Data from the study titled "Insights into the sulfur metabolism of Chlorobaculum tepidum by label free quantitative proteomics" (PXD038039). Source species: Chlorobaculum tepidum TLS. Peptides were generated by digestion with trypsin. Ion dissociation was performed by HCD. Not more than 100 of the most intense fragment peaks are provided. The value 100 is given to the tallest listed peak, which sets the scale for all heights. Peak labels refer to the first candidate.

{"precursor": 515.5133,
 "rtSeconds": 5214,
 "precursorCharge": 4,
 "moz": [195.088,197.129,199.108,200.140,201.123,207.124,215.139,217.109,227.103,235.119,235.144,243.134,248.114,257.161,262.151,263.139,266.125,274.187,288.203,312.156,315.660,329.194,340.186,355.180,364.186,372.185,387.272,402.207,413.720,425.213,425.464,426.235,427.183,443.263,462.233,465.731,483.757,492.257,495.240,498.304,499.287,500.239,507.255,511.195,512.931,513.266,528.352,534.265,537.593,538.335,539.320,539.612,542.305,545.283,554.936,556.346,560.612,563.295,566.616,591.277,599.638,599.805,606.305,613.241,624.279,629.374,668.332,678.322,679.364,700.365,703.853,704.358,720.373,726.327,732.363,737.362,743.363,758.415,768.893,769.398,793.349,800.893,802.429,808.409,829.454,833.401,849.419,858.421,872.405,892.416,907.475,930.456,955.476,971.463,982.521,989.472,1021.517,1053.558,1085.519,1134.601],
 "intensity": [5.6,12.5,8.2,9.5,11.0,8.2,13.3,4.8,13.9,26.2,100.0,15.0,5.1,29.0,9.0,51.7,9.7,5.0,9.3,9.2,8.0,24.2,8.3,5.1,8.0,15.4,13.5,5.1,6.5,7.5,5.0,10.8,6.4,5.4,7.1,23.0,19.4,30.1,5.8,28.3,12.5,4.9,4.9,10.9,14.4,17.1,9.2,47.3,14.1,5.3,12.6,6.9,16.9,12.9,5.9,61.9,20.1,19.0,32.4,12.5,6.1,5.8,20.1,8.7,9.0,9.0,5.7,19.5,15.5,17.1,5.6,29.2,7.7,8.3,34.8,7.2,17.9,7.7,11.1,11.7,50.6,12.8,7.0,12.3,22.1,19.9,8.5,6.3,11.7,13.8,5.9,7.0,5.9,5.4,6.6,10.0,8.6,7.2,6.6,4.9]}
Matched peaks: [(235.144, "a2"), (257.161, "y2-NH3"), (263.139, "b2"), (266.125, "int. HGA"), (274.187, "y2"), (340.186, "y6-CH4SO²⁺"), (372.185, "y6²⁺"), (425.213, "y15⁴⁺"), (425.464, "y15⁴⁺ isotope"), (500.239, "int. PHGAH"), (534.265, "y14³⁺"), (542.305, "y5-CH4SO"), (566.616, "y15³⁺"), (599.638, "y16³⁺"), (599.805, "y10²⁺"), (606.305, "y5"), (668.332, "y11²⁺"), (679.364, "y6-CH4SO"), (700.365, "y13-CH4SO²⁺"), (703.853, "y12²⁺"), (732.363, "y13²⁺"), (743.363, "y6"), (768.893, "y14-CH4SO²⁺"), (769.398, "y14-CH4SO²⁺ isotope"), (800.893, "y14²⁺"), (808.409, "y7-CH4SO"), (849.419, "y15²⁺"), (872.405, "y7"), (907.475, "y8-CH4SO"), (1021.517, "y9-CH4SO"), (1085.519, "y9"), (1134.601, "y10-CH4SO")]
Assignment: YVVPHGAHLNVEHGQM(+15.99)VR [0.99]
PTMs: oxidation on M16
Formula: C90H139N29O25S
Observed mass: 2058.024 Da
Residues the ladder does not order: Y1-V2, N10-V11, G14-M16, V17-R18